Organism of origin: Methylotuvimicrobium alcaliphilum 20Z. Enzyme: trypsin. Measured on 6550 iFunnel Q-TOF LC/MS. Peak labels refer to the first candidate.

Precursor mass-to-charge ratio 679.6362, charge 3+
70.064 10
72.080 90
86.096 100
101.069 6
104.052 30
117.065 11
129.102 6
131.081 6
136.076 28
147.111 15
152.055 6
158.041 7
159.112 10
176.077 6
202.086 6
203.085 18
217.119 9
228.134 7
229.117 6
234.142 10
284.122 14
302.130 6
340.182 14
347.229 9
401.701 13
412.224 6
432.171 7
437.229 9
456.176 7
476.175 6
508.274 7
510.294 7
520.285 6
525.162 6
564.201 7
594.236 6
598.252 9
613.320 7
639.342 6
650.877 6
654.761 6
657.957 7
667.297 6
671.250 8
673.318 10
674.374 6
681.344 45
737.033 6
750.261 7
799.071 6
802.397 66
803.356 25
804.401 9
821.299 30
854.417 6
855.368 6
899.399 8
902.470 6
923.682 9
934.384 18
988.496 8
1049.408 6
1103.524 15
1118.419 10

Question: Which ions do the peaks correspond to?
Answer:
72.080	imm V
86.096	imm L/I
104.052	imm M
117.065	a2
129.102	y1-H2O
136.076	imm Y
147.111	y1
217.119	y2-NH3
229.117	ID internal
234.142	y2
347.229	y3
401.701	y6^2
456.176	YEY internal
510.294	y4
639.342	y5
750.261	b7
802.397	y6
821.299	b8
934.384	b9
988.496	y8
1049.408	b10
1103.524	y9
1118.419	b11-H2O

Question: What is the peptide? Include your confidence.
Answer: SGMSEEEAIDSVYEYLSK
Certainty: 99%

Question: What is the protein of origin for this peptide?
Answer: Cytochrome c domain-containing protein (MEALZ_2642, G4SY16), residues 94 to 111.

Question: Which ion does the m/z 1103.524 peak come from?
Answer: m/z 1103.524 is assigned as y9, that is, the last 9 residues (DSVYEYLSK), charge 1+.

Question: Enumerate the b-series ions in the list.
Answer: b7, b8, b9 and b10.

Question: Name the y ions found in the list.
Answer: y1, y2, y3, y4, y5, y6, y8 and y9.